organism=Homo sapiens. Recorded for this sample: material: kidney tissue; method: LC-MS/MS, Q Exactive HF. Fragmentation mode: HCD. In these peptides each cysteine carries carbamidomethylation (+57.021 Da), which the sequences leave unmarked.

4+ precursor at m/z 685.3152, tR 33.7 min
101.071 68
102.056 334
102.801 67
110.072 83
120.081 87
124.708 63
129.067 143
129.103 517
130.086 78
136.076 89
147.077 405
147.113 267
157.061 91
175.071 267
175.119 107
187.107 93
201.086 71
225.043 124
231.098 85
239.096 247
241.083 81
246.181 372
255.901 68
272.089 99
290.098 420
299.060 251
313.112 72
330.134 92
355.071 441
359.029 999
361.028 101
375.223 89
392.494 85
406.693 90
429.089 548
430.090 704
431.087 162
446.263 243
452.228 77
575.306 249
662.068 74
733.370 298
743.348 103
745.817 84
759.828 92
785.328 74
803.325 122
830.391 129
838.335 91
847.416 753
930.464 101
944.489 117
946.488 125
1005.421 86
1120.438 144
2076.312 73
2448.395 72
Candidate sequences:
- SSDVTDREDDKNQDSVVNGTEAEVK isolated at M+1 [fairly high, 90%]
Mods: none
Elemental formula: C108H177N33O50
Calculated monoisotopic mass: 2736.2322 Da
Share of listed intensity explained: 48%
Bond coverage: 14 of 24
From protein: Striatin (STRN, O43815)
Protein positions: 190-214
Taxon: Homo sapiens
Precursor neutral mass: 2737.232 Da (M+1 peak)
Order taken from the database: V4-D9, K11-Q13, S15-V16, G19-T20
Fragment assignments: y(1) = 147.113, y(2) = 246.181, y(3) = 375.223, y(4) = 446.263, y(5) = 575.306, y(7) = 733.370, y(8) = 847.416, y(9) = 946.488, b(2) = 175.071, b(3) = 290.098, b(9) = 1005.421, b(10) = 1120.438, b(13)²⁺ = 745.817, b(14)²⁺ = 803.325, y(1)-H2O = 129.103, y(1)-NH3 = 130.086, y(8)-NH3 = 830.391, b(2)-H2O = 157.061, b(3)-H2O = 272.089, b(15)-NH3²⁺ = 838.335, a(2) = 147.077, Imm-Q = 101.071, Imm-E = 102.056